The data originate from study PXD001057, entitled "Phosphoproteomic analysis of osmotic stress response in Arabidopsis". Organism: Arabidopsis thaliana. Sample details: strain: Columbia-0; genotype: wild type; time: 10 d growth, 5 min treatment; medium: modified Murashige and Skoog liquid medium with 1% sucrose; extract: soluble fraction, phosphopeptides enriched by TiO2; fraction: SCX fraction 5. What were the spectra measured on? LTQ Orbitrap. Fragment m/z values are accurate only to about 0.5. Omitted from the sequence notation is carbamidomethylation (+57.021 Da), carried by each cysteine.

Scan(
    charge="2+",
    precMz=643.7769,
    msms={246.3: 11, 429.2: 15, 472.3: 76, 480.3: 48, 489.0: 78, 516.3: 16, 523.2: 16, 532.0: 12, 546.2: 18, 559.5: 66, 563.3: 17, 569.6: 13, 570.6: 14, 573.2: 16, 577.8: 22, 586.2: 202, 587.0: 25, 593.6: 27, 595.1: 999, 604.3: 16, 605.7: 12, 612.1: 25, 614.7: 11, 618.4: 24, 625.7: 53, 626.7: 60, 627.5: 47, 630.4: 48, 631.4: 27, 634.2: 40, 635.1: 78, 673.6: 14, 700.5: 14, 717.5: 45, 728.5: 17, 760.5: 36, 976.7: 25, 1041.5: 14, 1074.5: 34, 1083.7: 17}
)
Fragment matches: 429.2 (b4-H3PO4+) | 472.3 (y4+) | 489.0 (y9-H3PO4++) | 516.3 (b5-H3PO4+) | 559.5 (y5+) | 586.2 (a5+ or y10-NH3++) | 595.1 (precursor-H3PO4++) | 630.4 (b6-H3PO4+) | 635.1 (precursor-H2O++) | 717.5 (b7-H3PO4+) | 760.5 (y7+) | 976.7 (y9-H3PO4+) | 1041.5 (b9+) | 1074.5 (y9+)
Rank 1: VLS[Phospho]M[Oxidation]SNSPEAR
Confidence: moderate
Alternatives: VLSM[Oxidation]S[Phospho]NSPEAR (very weak)
Source protein: Calmodulin-binding transcription activator 4 (CAMTA4, Q9FYG2)
Location: 960-970
Species: Arabidopsis thaliana
Measured neutral mass: 1285.539 Da